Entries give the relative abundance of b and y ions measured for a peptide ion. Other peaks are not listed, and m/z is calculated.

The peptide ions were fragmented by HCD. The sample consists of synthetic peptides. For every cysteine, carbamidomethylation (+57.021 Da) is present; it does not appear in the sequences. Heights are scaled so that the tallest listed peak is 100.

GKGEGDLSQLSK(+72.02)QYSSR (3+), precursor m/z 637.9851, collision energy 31
* 175.119=44 <y1>
* 186.124=17 <b2>
* 215.108=2 <b5 2+>
* 243.145=7 <b3>
* 256.627=3 <y4 2+>
* 262.151=20 <y2>
* 320.656=2 <y5 2+>
* 349.183=48 <y3>
* 372.188=18 <b4>
* 372.680=4 <b8 2+>
* 420.714=16 <y6 2+>
* 429.209=5 <b5>
* 436.709=2 <b9 2+>
* 464.230=19 <y7 2+>
* 493.251=1 <b10 2+>
* 512.246=82 <y4>
* 520.772=4 <y8 2+>
* 536.767=4 <b11 2+>
* 544.236=17 <b6>
* 640.305=93 <y5>
* 657.320=18 <b7>
* 700.854=5 <b13 2+>
* 742.373=1 <y12 2+>
* 744.352=17 <b8>
* 782.386=2 <b14 2+>
* 835.405=1 <y14 2+>
* 840.421=55 <y6>
* 872.411=50 <b9>
* 927.453=100 <y7>
* 985.495=16 <b10>
* 1040.537=36 <y8>
* 1072.527=9 <b11>
* 1168.596=1 <y9>
* 1255.628=2 <y10>
* 1272.643=1 <b12>
* 1368.712=1 <y11>
* 1400.702=1 <b13>

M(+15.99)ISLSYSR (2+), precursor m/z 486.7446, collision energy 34
* 175.119=33 <y1>
* 261.127=12 <b2>
* 262.151=6 <y2>
* 348.159=7 <b3>
* 425.214=8 <y3>
* 512.246=30 <y4>
* 625.330=23 <y5>
* 712.362=100 <y6>
* 825.446=11 <y7>

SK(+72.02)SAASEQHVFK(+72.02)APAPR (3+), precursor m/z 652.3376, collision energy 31
* 175.119=23 <y1>
* 220.634=3 <y4 2+>
* 259.134=1 <b5 2+>
* 288.155=47 <b2>
* 343.209=5 <y3>
* 375.187=20 <b3>
* 440.262=27 <y4>
* 446.225=5 <b4>
* 499.731=1 <b9 2+>
* 511.299=28 <y5>
* 517.262=1 <b5>
* 547.809=8 <y9 2+>
* 611.838=6 <y10 2+>
* 676.359=3 <y11 2+>
* 711.415=19 <y6>
* 719.875=11 <y12 2+>
* 733.336=2 <b7>
* 755.394=28 <y13 2+>
* 790.913=23 <y14 2+>
* 834.429=100 <y15 2+>
* 858.483=63 <y7>
* 861.395=1 <b8>
* 934.487=5 <y16 2+>
* 957.552=29 <y8>
* 998.454=2 <b9>
* 1094.611=15 <y9>
* 1097.522=1 <b10>
* 1222.669=5 <y10>
* 1351.712=1 <y11>
* 1438.744=1 <y12>

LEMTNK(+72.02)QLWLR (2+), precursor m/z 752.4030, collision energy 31
* 175.119=71 <y1>
* 243.134=100 <b2>
* 288.203=40 <y2>
* 374.174=11 <b3>
* 459.223=1 <b7 2+>
* 474.282=45 <y3>
* 475.222=1 <b4>
* 515.296=1 <y7 2+>
* 565.819=6 <y8 2+>
* 587.366=29 <y4>
* 589.265=7 <b5>
* 631.340=7 <y9 2+>
* 695.861=2 <y10 2+>
* 715.425=42 <y5>
* 789.381=4 <b6>
* 915.541=33 <y6>
* 917.440=2 <b7>
* 1029.584=33 <y7>
* 1030.524=1 <b8>
* 1130.632=48 <y8>
* 1261.672=50 <y9>
* 1390.715=2 <y10>

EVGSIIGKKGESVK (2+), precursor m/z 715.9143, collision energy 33
* 147.113=26 <y1>
* 229.118=5 <b2>
* 246.181=33 <y2>
* 286.140=5 <b3>
* 373.172=17 <b4>
* 416.748=4 <y8 2+>
* 462.256=2 <y4>
* 486.256=18 <b5>
* 529.832=5 <y10 2+>
* 599.340=5 <b6>
* 832.489=94 <y8>
* 945.573=100 <y9>
* 1058.657=89 <y10>

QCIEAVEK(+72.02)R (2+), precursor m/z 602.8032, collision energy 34
* 175.119=42 <y1>
* 375.235=32 <y2>
* 504.278=24 <y3>
* 603.346=100 <y4>
* 674.383=62 <y5>
* 803.426=84 <y6>
* 916.510=57 <y7>

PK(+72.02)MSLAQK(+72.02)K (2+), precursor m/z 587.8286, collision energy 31
* 147.113=41 <y1>
* 298.176=100 <b2>
* 315.170=1 <b5 2+>
* 330.208=4 <y5 2+>
* 347.229=47 <y2>
* 373.724=1 <y6 2+>
* 429.217=27 <b3>
* 475.287=13 <y3>
* 514.776=8 <b8 2+>
* 516.249=11 <b4>
* 539.302=11 <y8 2+>
* 546.325=19 <y4>
* 629.333=8 <b5>
* 659.409=10 <y5>
* 700.370=11 <b6>
* 746.441=43 <y6>
* 828.428=13 <b7>
* 877.481=99 <y7>
* 1028.544=6 <b8>
* 1077.597=25 <y8>

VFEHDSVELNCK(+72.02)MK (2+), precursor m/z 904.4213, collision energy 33
* 147.113=78 <y1>
* 247.144=58 <b2>
* 278.153=76 <y2>
* 478.269=78 <y3>
* 513.246=45 <b4>
* 628.273=100 <b5>
* 715.305=54 <b6>
* 814.373=48 <b7>
* 943.416=62 <b8>
* 1056.500=52 <b9>
* 1170.543=35 <b10>